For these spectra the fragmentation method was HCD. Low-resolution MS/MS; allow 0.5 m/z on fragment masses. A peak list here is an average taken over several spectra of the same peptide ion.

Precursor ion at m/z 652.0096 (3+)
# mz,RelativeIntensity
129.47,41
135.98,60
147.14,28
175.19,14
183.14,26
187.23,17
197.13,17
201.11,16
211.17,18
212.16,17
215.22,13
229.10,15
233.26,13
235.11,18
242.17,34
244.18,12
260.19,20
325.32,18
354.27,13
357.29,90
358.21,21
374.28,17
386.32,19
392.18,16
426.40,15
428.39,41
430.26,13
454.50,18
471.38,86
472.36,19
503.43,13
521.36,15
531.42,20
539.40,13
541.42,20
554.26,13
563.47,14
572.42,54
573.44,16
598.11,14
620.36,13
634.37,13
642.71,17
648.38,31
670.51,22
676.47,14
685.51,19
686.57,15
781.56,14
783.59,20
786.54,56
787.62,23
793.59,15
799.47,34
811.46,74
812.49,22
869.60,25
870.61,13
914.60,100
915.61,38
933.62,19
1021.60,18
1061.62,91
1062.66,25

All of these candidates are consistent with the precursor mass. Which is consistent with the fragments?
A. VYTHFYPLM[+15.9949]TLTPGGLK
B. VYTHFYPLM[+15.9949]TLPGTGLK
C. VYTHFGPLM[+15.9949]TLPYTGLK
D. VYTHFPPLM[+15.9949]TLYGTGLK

Pick A, VYTHFYPLM[+15.9949]TLTPGGLK.

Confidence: 0.99
Annotation:
m/z 135.98: imm. Y
m/z 147.14: y_1
m/z 235.11: a_2
m/z 260.19: y_2
m/z 357.29: y_4-NH3
m/z 358.21: y_4-NH3 13C
m/z 374.28: y_4
m/z 471.38: y_5
m/z 472.36: y_5 13C
m/z 572.42: y_6
m/z 573.44: y_6 13C
m/z 620.36: a_5
m/z 648.38: b_5
m/z 685.51: y_7
m/z 786.54: y_8
m/z 787.62: y_8 13C
m/z 811.46: b_6
m/z 812.49: b_6 13C
m/z 933.62: y_9
m/z 1021.60: b_8